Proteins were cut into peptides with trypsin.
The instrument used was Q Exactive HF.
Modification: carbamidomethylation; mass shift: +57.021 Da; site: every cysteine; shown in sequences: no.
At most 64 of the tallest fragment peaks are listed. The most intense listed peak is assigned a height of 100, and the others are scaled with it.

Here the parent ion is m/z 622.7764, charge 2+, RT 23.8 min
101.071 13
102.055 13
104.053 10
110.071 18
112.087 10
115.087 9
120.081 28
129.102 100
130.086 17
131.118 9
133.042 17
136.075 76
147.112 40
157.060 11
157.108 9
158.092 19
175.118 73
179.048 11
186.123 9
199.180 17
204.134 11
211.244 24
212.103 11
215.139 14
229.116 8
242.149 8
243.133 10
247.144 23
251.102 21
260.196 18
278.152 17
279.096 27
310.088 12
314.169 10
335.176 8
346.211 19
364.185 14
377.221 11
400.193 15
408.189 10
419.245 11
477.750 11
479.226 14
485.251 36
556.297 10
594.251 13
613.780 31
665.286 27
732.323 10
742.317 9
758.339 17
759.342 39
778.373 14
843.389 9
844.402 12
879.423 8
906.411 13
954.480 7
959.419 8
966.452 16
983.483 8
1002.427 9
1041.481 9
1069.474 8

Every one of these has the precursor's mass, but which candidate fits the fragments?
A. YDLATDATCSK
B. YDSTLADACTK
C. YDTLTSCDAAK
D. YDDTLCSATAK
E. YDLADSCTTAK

B.

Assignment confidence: 0.99
Fragment matches:
129.102: y1-H2O
136.075: immonium Y
147.112: y1
665.286: y6
279.096: b2
251.102: a2
130.086: y1-NH3
133.042: immonium C(cam)
966.452: y9
479.226: y4
778.373: y7
594.251: y5
408.189: y3
879.423: y8